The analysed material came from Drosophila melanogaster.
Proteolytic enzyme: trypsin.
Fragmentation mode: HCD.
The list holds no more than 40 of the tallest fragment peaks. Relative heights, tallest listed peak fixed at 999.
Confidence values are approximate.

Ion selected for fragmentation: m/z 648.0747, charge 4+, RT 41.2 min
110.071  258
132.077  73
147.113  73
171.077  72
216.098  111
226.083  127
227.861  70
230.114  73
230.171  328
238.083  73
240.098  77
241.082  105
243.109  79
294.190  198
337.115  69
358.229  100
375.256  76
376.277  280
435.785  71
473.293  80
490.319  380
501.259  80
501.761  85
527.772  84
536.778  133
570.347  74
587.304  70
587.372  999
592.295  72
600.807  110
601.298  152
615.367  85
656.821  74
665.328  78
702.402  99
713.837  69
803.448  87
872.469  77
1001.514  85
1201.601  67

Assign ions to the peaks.
y1 +K[TMT6plex] = 376.277, y2 +N = 490.319, y3 +P = 587.372, y3^2 = 294.190, y4 +D = 702.402, y5 +T = 803.448, b3 +QK[TMT6plex]E = 615.367, b5 +QE = 872.469, b6 +E = 1001.514, b6^2 = 501.259, b7^2 +A = 536.778, b8 +E = 1201.601, b8^2 = 601.298, b9^2 +Q = 665.328, y2-NH3 = 473.293, y3-NH3 = 570.347, b7-H2O^2 = 527.772, b8-H2O^2 = 592.295, b9-NH3^2 = 656.821, b10-NH3^2 = 713.837, int QS = 216.098, int GAT = 230.114, int QN = 243.109, tag ion = 230.171, b6^2 13C = 501.761

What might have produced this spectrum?
QK[TMT6plex]EQEEAEQNQSGATDPNK[TMT6plex]
Conf.: secure

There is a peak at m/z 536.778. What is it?
The ion at m/z 536.778 is b7^2, corresponding to the first 7 residues (QKEQEEA), charge 2+.

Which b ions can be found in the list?
b3, b5, b6, b7, b8 and b9.

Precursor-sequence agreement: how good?
From the calculated m/z, 648.0753, an error of -0.9 ppm follows.

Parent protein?
E3 SUMO-protein ligase RanBP2 (Nup358, A0A0B4K7J2), residues 1275 to 1293.